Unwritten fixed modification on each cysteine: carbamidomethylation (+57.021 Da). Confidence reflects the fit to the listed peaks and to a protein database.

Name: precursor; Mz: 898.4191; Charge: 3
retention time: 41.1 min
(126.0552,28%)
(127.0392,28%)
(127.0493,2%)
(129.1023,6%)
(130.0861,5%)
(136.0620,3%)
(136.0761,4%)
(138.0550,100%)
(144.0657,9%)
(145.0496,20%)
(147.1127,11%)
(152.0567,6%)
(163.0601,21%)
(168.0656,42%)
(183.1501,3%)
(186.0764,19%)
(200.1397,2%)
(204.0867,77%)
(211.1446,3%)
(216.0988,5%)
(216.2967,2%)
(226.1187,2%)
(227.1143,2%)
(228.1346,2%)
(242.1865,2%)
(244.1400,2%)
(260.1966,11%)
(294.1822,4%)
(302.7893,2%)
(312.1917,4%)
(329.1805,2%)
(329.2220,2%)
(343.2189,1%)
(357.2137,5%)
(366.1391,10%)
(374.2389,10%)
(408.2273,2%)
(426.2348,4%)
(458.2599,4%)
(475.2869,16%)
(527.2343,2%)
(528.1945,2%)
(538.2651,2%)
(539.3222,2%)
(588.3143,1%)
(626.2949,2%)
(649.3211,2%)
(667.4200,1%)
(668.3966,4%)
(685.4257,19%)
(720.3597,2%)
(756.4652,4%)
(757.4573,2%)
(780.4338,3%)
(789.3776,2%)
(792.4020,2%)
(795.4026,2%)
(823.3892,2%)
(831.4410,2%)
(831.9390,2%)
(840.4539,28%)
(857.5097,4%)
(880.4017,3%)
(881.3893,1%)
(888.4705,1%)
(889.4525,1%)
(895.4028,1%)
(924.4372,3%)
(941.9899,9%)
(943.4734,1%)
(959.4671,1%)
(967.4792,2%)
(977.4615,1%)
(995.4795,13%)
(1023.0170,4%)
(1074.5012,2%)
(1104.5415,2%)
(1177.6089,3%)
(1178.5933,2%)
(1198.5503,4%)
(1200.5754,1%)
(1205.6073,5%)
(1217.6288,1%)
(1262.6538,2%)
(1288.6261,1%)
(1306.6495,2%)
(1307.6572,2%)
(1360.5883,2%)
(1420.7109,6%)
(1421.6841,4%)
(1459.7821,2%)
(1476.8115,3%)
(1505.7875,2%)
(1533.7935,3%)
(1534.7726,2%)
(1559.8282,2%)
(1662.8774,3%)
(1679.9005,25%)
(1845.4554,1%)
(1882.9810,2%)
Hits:
1. SRYN[Glycan:HexNAc2Hex5]VTAPITNLK, 90%
Calculated monoisotopic mass: 2692.2325 Da
Precursor error: +1.1 ppm
Intensity explained: 68%
Backbone bonds with an ion: 9 of 12
Protein match: Peptidase S53 domain-containing protein (PROFUN_00982, A0A2P6N4C6)
Species: Planoprotostelium fungivorum
Measured neutral mass: 2692.235 Da
Order not fixed by the main ion series: S1-R2, Y3-V5
Peak labels: 129.1023 -> y(1)-H2O, 130.0861 -> y(1)-NH3, 136.0761 -> imm(Y), 138.0550 -> HexNAc fragment oxonium, 144.0657 -> HexNAc fragment oxonium, 147.1127 -> y(1), 168.0656 -> HexNAc-2H2O oxonium, 183.1501 -> int PI-CO, 186.0764 -> HexNAc-H2O oxonium, 200.1397 -> int NL-CO, 204.0867 -> HexNAc oxonium, 211.1446 -> int PI, 216.0988 -> int TN, 227.1143 -> b(2)-NH3, 228.1346 -> int NL, 242.1865 -> y(2)-H2O, 244.1400 -> b(2), 260.1966 -> y(2), 294.1822 -> int PIT-H2O, 312.1917 -> int PIT, 329.1805 -> int ITN, 343.2189 -> y(6)²⁺, 357.2137 -> y(3)-NH3, 366.1391 -> HexHexNAc oxonium, 374.2389 -> y(3), 426.2348 -> int PITN, 458.2599 -> y(4)-NH3, 475.2869 -> y(4), 528.1945 -> Hex2HexNAc oxonium, 539.3222 -> int PITNL, 667.4200 -> y(6)-H2O, 668.3966 -> y(6)-NH3, 685.4257 -> y(6), 756.4652 -> y(7), 792.4020 -> b(7), 840.4539 -> Y1²⁺, 857.5097 -> y(8), 889.4525 -> b(8), 941.9899 -> Y2²⁺, 1023.0170 -> Y3²⁺, 1217.6288 -> b(11), 1476.8115 -> Y0, 1679.9005 -> Y1, 1882.9810 -> Y2

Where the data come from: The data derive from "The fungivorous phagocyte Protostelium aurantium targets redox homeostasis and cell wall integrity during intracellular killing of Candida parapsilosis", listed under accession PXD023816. The study's record names Lodderomyces parapsilosis and Planoprotostelium fungivorum. Conditions of this sample: material: amoeba trophozoite cytoplasmic granules; medium: 2 mM phosphate buffer with Candida parapsilosis as food; extract: 2% acetic acid extract of membrane pellet, 10 kDa concentrated. Digestion: trypsin. Mass spectrometer used: Q Exactive HF.